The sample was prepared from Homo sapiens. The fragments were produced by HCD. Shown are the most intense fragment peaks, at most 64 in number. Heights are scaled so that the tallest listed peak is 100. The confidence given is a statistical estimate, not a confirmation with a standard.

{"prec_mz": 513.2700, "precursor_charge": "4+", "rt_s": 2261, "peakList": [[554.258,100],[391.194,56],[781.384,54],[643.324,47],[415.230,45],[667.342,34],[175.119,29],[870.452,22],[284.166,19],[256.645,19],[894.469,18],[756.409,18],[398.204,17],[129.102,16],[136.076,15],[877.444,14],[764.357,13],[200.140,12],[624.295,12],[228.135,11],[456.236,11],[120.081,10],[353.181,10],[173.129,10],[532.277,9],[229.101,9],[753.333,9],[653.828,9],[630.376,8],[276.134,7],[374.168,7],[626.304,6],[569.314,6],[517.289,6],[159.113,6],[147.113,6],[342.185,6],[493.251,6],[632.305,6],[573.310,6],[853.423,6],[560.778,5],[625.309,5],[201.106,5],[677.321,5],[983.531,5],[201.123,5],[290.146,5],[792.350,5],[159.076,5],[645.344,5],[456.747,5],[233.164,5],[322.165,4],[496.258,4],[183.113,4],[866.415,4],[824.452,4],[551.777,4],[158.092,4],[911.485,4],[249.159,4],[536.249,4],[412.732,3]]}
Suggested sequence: [Acetyl]-KTNKKTGQPMINLYTDR, 90%
PTMs: acetylation on the N-terminus
Elemental formula: C88H148N26O28S
Monoisotopic mass: 2049.0677 Da
Mass error: -8.2 ppm
Intensity explained: 54%
Bond coverage: 7 of 16
Ion assignments:
175.119	y1+
290.146	y2+
391.194	y3+
554.258	y4+
667.342	y5+
781.384	y6+
894.469	y7+
158.092	y1-NH3+
374.168	y3-NH3+
536.249	y4-H2O+
764.357	y6-NH3+
877.444	y7-NH3+
159.076	int TG
200.140	int IN-CO
201.106	int PM-CO
228.135	int IN
229.101	int PM
342.185	int PMI
415.230	int KTGQ
569.314	int PMINL
136.076	Y immonium